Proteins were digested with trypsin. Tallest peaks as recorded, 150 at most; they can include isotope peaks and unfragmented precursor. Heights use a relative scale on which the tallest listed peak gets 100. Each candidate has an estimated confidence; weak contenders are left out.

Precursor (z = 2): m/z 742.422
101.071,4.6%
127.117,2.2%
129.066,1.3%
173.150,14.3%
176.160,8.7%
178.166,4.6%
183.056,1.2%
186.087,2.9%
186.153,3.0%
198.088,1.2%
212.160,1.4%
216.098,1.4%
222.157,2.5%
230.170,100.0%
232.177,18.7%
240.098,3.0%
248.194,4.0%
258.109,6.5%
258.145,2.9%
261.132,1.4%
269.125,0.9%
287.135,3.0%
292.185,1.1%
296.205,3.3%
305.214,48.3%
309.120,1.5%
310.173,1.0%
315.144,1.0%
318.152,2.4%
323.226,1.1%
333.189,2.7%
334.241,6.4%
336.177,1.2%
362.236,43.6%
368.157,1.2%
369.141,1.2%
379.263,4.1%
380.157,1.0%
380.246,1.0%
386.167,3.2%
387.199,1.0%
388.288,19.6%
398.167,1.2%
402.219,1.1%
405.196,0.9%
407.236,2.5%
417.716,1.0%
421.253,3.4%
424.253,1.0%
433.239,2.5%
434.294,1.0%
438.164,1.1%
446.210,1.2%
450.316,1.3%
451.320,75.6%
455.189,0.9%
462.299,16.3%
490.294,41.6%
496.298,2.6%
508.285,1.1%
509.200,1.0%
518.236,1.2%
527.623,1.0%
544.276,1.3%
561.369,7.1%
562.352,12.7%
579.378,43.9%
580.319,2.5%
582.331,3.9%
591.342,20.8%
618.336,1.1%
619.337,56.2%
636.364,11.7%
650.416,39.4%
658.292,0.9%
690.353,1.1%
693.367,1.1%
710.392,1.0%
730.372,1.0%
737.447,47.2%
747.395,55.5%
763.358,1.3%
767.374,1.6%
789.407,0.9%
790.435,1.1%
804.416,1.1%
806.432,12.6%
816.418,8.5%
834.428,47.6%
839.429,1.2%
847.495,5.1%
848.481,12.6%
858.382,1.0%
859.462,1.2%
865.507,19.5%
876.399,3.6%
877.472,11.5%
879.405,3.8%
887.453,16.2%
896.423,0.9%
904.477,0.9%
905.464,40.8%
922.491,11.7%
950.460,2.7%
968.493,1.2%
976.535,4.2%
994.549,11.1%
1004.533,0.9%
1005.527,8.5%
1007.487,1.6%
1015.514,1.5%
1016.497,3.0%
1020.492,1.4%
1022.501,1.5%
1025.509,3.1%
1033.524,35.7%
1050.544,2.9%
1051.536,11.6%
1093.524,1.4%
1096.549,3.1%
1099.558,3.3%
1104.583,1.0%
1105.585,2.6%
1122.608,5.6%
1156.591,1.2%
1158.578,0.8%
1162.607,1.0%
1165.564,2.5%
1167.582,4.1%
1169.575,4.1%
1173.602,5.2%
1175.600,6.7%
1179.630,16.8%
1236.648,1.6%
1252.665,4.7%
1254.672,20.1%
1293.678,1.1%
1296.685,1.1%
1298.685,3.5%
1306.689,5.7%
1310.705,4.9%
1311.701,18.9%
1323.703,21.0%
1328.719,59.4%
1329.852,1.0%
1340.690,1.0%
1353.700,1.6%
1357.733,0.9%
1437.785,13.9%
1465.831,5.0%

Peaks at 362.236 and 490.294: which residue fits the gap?
The observed gap, 128.058, agrees with the residue mass of glutamine (Q), 128.059.

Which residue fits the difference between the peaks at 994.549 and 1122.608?
Gap 128.059: glutamine (Q), residue mass 128.059.

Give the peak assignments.
451.320 [y1] | 579.378 [y2] | 650.416 [y3] | 737.447 [y4] | 865.507 [y5] | 994.549 [y6] | 1122.608 [y7] | 362.236 [b1] | 490.294 [b2] | 619.337 [b3] | 747.395 [b4] | 834.428 [b5] | 905.464 [b6] | 1033.524 [b7] | 434.294 [y1-NH3] | 561.369 [y2-H2O] | 562.352 [y2-NH3] | 847.495 [y5-H2O] | 848.481 [y5-NH3] | 424.253 [y5-H2O²⁺] | 976.535 [y6-H2O] | 1105.585 [y7-NH3] | 730.372 [b4-NH3] | 816.418 [b5-H2O] | 887.453 [b6-H2O] | 1015.514 [b7-H2O] | 1016.497 [b7-NH3] | 334.241 [a1] | 462.299 [a2] | 591.342 [a3] | 806.432 [a5] | 877.472 [a6] | 1005.527 [a7] | 198.088 [QS-H2O internal] | 216.098 [QS internal] | 240.098 [QE-H2O internal] | 258.109 [QE internal] | 269.125 [QSA-H2O internal] | 287.135 [QSA internal] | 368.157 [QEQ-H2O internal] | 386.167 [QEQ internal] | 101.071 [Q immonium] | 305.214 [tag ion]

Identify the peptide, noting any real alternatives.
(tmtpro)-GQEQSAQK(tmtpro)
Confidence: near certain, 99%

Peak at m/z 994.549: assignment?
The peak at m/z 994.549 comes from y6, that is, the last 6 residues (EQSAQK), charge 1+.

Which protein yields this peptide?
SEC23-interacting protein (SEC23IP, Q9Y6Y8), residues 724 to 731.

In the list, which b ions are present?
b1, b2, b3, b4, b5, b6 and b7.